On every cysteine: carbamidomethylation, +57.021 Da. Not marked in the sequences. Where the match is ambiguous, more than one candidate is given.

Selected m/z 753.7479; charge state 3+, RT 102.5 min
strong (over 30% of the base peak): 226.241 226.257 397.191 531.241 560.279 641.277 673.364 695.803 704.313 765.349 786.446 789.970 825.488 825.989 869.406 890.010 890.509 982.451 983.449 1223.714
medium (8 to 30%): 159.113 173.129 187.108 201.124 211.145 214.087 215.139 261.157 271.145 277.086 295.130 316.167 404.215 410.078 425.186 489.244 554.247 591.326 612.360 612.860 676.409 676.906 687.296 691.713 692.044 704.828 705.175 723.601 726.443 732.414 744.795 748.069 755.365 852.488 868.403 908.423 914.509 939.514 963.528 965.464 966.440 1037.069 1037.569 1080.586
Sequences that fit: {"VSFM[Oxidation]EAGAVKPLVQLLANNNK": 0.99}
Mods: oxidation on M4 | Formula: C100H167N27O30S | Mass error: +5.6 ppm | Bond coverage: 14 of 20 | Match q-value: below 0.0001 | Stretches of unproven order: G7-V9, P11-V13, N20-K21
Fragment ions:
a(2): 159.113
b(2): 187.108
y(2): 261.157
b(3)-H2O: 316.167
y(4): 489.244
y(5): 560.279
y(11)(2+): 612.360
y(11)(2+) M+1: 612.860
y(6): 673.364
y(12)(2+): 676.409
y(12)(2+) M+1: 676.906
y(19)(3+): 691.713
y(19)(3+) M+1: 692.044
p-CH4SO(3+): 732.414
p-NH3(3+): 748.069
y(7): 786.446
y(15)(2+): 789.970
y(16)(2+): 825.488
y(16)(2+) M+1: 825.989
y(17)(2+): 890.010
y(17)(2+) M+1: 890.509
b(9): 908.423
y(8): 914.509
y(18)(2+): 963.528
y(19)(2+): 1037.069
y(19)(2+) M+1: 1037.569
y(20)(2+): 1080.586
y(11): 1223.714

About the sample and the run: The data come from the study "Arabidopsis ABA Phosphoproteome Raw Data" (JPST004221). Species of origin: Arabidopsis thaliana. Phosphopeptides enriched by HAMMOC (hydroxy acid-modified metal oxide chromatography); label-free quantification by data-dependent acquisition on a Q Exactive. Recorded for this sample: strain: Col-0; genotype: wild type; material: shoot; treatment: abscisic acid (ABA); dose: 50 µM; time: 90 min; extract: phosphopeptide enrichment (HAMMOC). Proteins were subjected to digestion with trypsin. Measured on Q Exactive (HCD).